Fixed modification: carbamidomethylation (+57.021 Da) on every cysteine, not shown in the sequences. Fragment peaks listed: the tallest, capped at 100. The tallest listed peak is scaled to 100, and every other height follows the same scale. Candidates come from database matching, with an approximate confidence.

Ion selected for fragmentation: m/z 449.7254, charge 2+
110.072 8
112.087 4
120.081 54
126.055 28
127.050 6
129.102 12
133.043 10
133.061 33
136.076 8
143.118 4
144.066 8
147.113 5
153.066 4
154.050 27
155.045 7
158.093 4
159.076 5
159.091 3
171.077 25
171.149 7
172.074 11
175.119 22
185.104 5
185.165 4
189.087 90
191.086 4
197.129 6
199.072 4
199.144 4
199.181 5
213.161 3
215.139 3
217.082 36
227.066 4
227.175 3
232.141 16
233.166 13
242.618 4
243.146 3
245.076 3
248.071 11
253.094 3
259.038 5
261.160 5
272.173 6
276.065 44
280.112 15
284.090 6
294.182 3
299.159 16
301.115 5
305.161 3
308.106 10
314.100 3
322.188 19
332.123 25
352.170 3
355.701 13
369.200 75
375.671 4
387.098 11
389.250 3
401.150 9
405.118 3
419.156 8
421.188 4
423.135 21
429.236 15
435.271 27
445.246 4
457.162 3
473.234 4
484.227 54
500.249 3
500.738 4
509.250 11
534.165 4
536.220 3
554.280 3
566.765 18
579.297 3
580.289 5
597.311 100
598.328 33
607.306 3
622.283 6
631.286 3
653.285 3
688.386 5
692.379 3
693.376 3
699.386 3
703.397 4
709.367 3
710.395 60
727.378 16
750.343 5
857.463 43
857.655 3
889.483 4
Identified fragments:
175.119,y1 +R
322.188,y2 +F
435.271,y3 +I
727.378,y5 +EY
172.074,b2 +GN
301.115,b3 +E
158.093,y1-17
305.161,y2-17
709.367,y5-18
155.045,b2-17
284.090,b3-17
112.087,R-17 immonium
120.081,F immonium
136.076,Y immonium
Matches:
1. GNEYIFR (tentative)
2. GNEYLFR (tentative)
Mass alone cannot separate the I and L versions.
Likely also present: SEDCFILDHGR/3 at m/z 450.20, with b2 217.082, y2 232.141, y3 369.200, y4 484.227, y5 597.311, y6 710.395, y7 857.463

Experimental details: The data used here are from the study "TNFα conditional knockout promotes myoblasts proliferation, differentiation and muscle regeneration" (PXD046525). The sample was taken from Mus musculus. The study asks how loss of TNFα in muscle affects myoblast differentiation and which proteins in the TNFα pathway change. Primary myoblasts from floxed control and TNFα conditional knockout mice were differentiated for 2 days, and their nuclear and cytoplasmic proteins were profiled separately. The sample: material: primary myoblasts; genotype: floxed control (Tnf flox); time: 2 days differentiation; extract: nuclear protein fraction. Protease used: trypsin. The spectra come from Orbitrap Exploris 480, and fragmentation was by HCD.